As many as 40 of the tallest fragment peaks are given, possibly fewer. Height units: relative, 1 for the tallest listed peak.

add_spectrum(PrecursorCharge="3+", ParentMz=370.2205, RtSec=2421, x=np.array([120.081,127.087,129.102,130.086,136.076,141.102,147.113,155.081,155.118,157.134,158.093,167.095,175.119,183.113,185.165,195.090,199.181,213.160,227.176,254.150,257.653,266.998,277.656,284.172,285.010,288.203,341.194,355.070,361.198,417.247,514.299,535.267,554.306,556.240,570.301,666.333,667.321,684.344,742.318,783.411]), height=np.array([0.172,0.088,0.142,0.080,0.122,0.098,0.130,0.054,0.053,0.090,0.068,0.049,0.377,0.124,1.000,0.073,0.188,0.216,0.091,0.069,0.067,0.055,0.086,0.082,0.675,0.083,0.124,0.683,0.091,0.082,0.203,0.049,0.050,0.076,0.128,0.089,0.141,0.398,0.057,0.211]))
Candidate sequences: {"VILVNTQGHK": "very high, 99%"}
Calculated monoisotopic mass: 1107.6400 Da
Precursor error: -0.3 ppm
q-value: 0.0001
Labelled peaks:
m/z 129.10: y1-H2O
m/z 130.09: y1-NH3
m/z 147.11: y1
m/z 185.17: a2
m/z 213.16: b2
m/z 284.17: y2
m/z 341.19: y3
m/z 570.30: y5
m/z 666.33: y6-H2O
m/z 667.32: y6-NH3
m/z 684.34: y6
m/z 783.41: y7

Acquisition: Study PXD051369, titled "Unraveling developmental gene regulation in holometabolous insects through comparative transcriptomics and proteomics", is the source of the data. Species of origin: Bombyx mori. Developmental time course of the silkworm Bombyx mori covering egg, larval, pupal and adult stages, profiled by paired proteomics and 3' RNA-seq from the same whole-animal samples. Five pooled replicates per timepoint were measured by label-free single-shot proteomics to characterise stage-specific protein dynamics and compare them with transcripts and with Drosophila melanogaster. The protease here was trypsin. MS2 spectra: HCD, acquired on Orbitrap Exploris 480.